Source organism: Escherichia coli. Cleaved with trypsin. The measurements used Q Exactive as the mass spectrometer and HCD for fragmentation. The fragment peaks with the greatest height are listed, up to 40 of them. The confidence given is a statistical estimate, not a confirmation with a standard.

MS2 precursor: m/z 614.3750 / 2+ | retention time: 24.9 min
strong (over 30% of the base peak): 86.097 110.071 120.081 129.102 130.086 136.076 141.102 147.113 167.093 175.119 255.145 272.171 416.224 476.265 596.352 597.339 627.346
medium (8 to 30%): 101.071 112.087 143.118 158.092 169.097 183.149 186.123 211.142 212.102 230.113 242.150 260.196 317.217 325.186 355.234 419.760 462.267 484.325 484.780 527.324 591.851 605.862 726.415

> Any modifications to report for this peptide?
Yes, list carbamidomethylation on K7.

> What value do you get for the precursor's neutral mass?
1226.735 Da, found by subtracting 1.00728 from the m/z and multiplying the difference by 2.

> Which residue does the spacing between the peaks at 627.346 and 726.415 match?
The gap is 99.069, which matches valine (V), residue mass 99.068.

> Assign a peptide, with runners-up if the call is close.
RVEIEVK(cam)GIK - 90%

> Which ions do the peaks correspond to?
86.097	imm. L/I
112.087	imm. R-NH3
129.102	y1-H2O
130.086	y1-NH3
147.113	y1
260.196	y2
317.217	y3
476.265	b8-NH3^2
484.325	y4-H2O
484.780	b8^2
527.324	y9-H2O^2
605.862	p-NH3^2
627.346	b5
726.415	b6

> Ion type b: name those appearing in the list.
b5, b6 and b8.

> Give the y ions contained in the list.
y1, y2 and y3.